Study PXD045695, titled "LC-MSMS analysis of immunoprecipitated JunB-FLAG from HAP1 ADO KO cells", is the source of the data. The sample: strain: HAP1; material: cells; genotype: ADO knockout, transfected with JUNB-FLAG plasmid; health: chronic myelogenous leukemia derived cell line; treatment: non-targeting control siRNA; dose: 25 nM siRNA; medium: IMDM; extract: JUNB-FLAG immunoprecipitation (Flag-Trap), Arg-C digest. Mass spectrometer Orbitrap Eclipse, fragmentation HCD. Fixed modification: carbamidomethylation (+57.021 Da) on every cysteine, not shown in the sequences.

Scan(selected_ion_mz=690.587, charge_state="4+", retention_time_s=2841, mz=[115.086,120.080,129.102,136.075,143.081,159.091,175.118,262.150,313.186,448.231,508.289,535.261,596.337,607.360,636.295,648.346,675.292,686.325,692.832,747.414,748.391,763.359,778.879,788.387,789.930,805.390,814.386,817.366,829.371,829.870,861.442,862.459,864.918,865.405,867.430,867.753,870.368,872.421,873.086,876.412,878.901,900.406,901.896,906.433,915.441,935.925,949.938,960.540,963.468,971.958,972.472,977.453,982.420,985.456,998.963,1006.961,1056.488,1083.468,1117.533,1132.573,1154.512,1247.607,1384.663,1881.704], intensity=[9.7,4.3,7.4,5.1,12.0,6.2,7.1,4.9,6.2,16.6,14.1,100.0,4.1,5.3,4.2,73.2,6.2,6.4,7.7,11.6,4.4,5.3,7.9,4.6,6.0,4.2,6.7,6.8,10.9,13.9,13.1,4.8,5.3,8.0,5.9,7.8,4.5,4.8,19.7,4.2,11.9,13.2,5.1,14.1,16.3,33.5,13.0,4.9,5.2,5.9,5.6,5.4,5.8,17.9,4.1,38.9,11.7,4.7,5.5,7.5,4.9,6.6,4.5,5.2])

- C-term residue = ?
  R = arginine.

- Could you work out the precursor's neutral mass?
  Taking the proton mass 1.00728 off the m/z and then multiplying by 4 gives 2758.319 Da.

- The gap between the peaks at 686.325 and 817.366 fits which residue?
  The residue matching the gap of 131.041 is methionine (M), residue mass 131.040.

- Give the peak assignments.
  - y1, 175.12
- y2, 262.15
- y3, 448.23
- y4, 535.26
- y5, 648.35
- y6, 747.41
- y10, 1132.57
- y11, 1247.61
- y12, 1384.66
- y12 2+, 692.83
- y14 2+, 778.88
- y16 2+, 864.92
- y17 2+, 915.44
- y20 2+, 1117.53
- y24 3+, 873.09
- b2, 143.08
- b7, 686.33
- b8, 817.37
- b16 2+, 814.39
- b18 2+, 900.41
- b19 2+, 949.94
- b20 2+, 1006.96
- b21 2+, 1056.49
- y17-H2O 2+, 906.43
- y18-NH3 2+, 963.47
- b6-H2O, 508.29
- a2, 115.09
- int(PSK), 313.19
- int(PSKACM), 675.29
- Imm-W, 159.09

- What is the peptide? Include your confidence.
  AAPSKACMLTTATAHDGDVNVISWSR (confidence 0.99)